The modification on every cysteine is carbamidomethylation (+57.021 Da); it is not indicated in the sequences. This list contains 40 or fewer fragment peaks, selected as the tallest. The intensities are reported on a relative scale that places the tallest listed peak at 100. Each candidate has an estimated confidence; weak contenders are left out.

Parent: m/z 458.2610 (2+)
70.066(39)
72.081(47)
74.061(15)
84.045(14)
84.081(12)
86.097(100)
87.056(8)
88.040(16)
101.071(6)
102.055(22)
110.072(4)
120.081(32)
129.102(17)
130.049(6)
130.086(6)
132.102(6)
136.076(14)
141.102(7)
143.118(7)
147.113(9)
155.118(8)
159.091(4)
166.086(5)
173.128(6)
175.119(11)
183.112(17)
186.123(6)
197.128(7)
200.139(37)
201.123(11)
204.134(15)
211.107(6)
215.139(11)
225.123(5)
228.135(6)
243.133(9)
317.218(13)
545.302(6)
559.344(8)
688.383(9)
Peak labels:
  84.045 immonium E-H2O
  84.081 immonium K-NH3
  86.097 immonium L/I
  87.056 a1
  102.055 immonium E
  129.102 y1-H2O
  130.086 y1-NH3
  147.113 y1
  186.123 y2-H2O
  200.139 a2
  204.134 y2
  211.107 b2-NH3
  228.135 b2
  317.218 y3
  559.344 y5
  688.383 y6
First choice: NLELELGK
How sure: 0.99
Modified residues: none | Elemental formula: C40H70N10O14 | Explained intensity: 49% | From protein: Sucrase-isomaltase, intestinal (si, A0AC58HWA7) | Position in protein: 906-913 | Organism: Danio rerio | Neutral mass: 914.507 Da | Stretches of unproven order: N1-L2, L4-E5

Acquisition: The sample is from Danio rerio. Conditions of this sample: material: whole larvae; time: 6 days post fertilization. Proteolysis: trypsin. The mass spectrometer was Q Exactive.